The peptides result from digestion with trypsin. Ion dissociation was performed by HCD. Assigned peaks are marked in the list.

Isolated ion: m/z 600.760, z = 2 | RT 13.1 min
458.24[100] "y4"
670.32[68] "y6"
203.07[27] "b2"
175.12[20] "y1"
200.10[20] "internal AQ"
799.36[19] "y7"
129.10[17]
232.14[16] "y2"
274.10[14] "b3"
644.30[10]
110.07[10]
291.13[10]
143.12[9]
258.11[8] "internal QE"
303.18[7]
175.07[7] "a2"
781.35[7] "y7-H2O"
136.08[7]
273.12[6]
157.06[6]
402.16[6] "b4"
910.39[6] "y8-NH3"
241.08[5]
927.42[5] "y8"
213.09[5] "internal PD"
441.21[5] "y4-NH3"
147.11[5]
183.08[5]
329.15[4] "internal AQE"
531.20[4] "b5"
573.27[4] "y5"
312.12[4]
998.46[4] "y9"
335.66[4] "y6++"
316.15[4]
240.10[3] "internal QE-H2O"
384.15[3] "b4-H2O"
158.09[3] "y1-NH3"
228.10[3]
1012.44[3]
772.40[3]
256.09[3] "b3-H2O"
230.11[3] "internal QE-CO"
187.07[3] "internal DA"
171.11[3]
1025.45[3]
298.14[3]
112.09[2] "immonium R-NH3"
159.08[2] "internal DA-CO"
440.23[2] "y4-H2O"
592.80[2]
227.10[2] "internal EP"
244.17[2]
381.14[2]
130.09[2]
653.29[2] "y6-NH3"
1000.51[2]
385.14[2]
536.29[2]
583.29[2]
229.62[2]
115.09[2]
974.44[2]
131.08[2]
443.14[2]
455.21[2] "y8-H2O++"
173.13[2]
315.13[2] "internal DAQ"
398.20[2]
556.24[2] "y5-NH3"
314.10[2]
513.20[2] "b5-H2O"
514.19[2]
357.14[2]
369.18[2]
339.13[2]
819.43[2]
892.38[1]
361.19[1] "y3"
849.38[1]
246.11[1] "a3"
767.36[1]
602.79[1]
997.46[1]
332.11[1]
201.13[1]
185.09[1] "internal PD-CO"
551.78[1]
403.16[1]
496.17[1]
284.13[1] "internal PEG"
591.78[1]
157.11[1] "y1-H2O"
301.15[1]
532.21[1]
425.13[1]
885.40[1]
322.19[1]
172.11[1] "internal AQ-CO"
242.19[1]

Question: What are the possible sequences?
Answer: SDAQEPDPEGR
Estimated probability: 99%